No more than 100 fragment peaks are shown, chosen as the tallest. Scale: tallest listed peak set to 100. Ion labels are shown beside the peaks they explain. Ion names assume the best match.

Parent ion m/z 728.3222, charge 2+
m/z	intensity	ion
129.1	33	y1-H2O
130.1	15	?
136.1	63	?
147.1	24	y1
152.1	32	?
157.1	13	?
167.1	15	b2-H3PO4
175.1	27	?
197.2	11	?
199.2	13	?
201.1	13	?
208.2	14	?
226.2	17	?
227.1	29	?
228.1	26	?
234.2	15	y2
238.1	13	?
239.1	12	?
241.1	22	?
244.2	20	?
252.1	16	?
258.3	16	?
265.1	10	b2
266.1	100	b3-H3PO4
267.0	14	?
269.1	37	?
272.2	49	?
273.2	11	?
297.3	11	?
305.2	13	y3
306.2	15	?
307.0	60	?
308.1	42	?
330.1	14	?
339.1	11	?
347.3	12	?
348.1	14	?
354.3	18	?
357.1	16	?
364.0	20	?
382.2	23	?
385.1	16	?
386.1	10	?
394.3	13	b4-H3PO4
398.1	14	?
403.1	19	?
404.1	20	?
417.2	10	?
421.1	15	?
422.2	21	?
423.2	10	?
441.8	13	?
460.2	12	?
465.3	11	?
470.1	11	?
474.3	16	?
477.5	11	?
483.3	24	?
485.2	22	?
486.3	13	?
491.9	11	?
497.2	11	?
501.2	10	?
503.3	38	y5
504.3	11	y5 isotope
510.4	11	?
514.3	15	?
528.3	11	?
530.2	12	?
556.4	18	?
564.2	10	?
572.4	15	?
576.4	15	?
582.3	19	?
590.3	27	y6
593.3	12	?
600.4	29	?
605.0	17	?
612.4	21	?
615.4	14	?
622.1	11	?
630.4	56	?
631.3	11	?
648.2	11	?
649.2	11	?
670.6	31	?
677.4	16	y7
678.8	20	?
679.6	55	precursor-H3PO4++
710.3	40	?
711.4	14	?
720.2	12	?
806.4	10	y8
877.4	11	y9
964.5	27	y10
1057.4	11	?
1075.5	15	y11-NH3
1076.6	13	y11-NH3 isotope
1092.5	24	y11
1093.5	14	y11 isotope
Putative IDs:
#1 S[Phospho]PVQSAESSPTASK - secure
Elemental formula: C56H95N16O27P
Calculated monoisotopic mass: 1454.6290 Da
Mass error: +0.6 ppm
Cleavages seen: 11 of 13
Protein's organism: Mus musculus
Measured neutral mass: 1454.630 Da
Residues the ladder does not order: S1-P2, P10-T11

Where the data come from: The sample analysed here came from Mus musculus. Instrument = Orbitrap Fusion Lumos. MS2 resolution: low (0.5 m/z tolerance).